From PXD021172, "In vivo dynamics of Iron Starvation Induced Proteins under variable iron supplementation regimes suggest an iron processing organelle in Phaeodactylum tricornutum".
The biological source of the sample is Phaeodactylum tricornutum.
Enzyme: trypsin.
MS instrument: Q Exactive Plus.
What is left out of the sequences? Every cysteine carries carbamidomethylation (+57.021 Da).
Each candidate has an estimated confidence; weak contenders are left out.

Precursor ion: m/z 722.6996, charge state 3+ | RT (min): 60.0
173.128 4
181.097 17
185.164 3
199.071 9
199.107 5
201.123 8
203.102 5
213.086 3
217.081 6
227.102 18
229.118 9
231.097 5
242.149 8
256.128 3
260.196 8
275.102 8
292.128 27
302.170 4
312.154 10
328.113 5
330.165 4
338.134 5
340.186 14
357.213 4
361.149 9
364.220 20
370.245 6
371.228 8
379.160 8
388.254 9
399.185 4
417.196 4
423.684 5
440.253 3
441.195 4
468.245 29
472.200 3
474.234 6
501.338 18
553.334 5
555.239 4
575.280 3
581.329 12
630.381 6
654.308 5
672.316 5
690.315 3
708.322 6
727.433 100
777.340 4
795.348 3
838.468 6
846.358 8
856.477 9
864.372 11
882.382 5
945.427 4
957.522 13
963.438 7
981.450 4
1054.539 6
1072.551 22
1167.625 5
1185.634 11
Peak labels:
mz,ion
173.128,internal SL-CO
199.071,internal TD-H2O
199.107,internal EP-CO
201.123,internal SL
203.102,internal TE-CO
213.086,internal TE-H2O
217.081,internal TD
227.102,internal EP
229.118,internal LD
231.097,internal TE
242.149,internal LQ
260.196,y2
275.102,b2-NH3
292.128,b2
302.170,internal SLT
312.154,internal LTD-H2O
330.165,internal LTD
340.186,internal PEL
361.149,b3-H2O
364.220,y6^2
370.245,y3-H2O
371.228,y3-NH3
379.160,b3
388.254,y3
417.196,internal SLTD
468.245,internal PELQ
474.234,b4-H2O
501.338,y4
575.280,b5-H2O
581.329,internal PELQI
630.381,y5
708.322,b6
727.433,y6
777.340,b7-H2O
795.348,b7
838.468,y7-H2O
856.477,y7
864.372,b8-H2O
882.382,b8
957.522,y8
963.438,b9-H2O
981.450,b9
1054.539,y9-H2O
1072.551,y9
1167.625,y10-H2O
1185.634,y10
Likeliest peptide: YQSLTDSSVLDTEPELQIK
Confidence in the match: 99%
PTMs: none; Matched intensity: 85%; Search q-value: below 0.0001; Protein: Heat shock protein 90 (Q5DK78); Measured neutral mass: 2165.077 Da; Order taken from the database: Y1-Q2, L4-D6, I18-K19